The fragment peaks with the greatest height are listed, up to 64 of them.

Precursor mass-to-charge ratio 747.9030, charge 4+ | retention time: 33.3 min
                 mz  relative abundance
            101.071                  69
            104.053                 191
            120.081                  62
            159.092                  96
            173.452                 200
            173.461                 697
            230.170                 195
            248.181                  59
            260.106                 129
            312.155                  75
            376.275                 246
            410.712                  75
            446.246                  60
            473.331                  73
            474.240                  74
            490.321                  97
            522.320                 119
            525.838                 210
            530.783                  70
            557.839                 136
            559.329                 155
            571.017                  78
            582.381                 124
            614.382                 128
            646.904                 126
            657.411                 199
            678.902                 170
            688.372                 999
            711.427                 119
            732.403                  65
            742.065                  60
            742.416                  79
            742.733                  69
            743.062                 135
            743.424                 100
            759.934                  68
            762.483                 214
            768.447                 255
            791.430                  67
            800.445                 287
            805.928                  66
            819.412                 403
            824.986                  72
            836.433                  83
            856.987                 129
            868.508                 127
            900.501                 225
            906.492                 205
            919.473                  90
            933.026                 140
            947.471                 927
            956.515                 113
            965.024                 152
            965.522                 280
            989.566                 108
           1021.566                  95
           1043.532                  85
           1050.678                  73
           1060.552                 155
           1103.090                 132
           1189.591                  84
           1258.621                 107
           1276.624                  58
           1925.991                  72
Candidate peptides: {"(tmt)-TDLEMQIESLNEELAYM(ox)K(tmt)K(tmt)": "99%"}
Modifications: a TMT 6/10/11-plex tag on the N-terminus, oxidation on M17, a TMT 6/10/11-plex tag on K18 and a TMT 6/10/11-plex tag on K19 | Theoretical neutral mass: 2987.5804 Da | Precursor mass error: +0.8 ppm | Share of listed intensity explained: 70% | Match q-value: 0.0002 | Residues whose order the peaks leave open: T1-D2, Y16-K18
Peak identities:
imm Q: 101.071
imm M: 104.053
tag ion: 230.170
int MQ: 260.106
y1: 376.275
b2: 446.246
y4-CH4SO²⁺: 490.321
y4²⁺: 522.320
y5-CH4SO²⁺: 525.838
y5²⁺: 557.839
b3: 559.329
y6-CH4SO²⁺: 582.381
y6²⁺: 614.382
y7-CH4SO²⁺: 646.904
y7²⁺: 678.902
b4: 688.372
y8-CH4SO²⁺: 711.427
y8²⁺: 743.424
y9-CH4SO²⁺: 768.447
y9²⁺: 800.445
b5: 819.412
y10-CH4SO²⁺: 824.986
y10²⁺: 856.987
y11-CH4SO²⁺: 868.508
y11²⁺: 900.501
a6: 919.473
y12-CH4SO²⁺: 933.026
b6: 947.471
y12-NH3²⁺: 956.515
y12²⁺: 965.024
y12²⁺ M+1: 965.522
y13-CH4SO²⁺: 989.566
y13²⁺: 1021.566
b7-NH3: 1043.532
y5-CH4SO: 1050.678
b7: 1060.552
b8: 1189.591
b9-H2O: 1258.621
b9: 1276.624

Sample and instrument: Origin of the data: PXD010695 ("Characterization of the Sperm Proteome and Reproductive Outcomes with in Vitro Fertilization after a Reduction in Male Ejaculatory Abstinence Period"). The sample analysed here came from Homo sapiens. Sample details: material: sperm from semen; clinical group: normal. Digestion: trypsin. Acquisition: HCD on Orbitrap Fusion.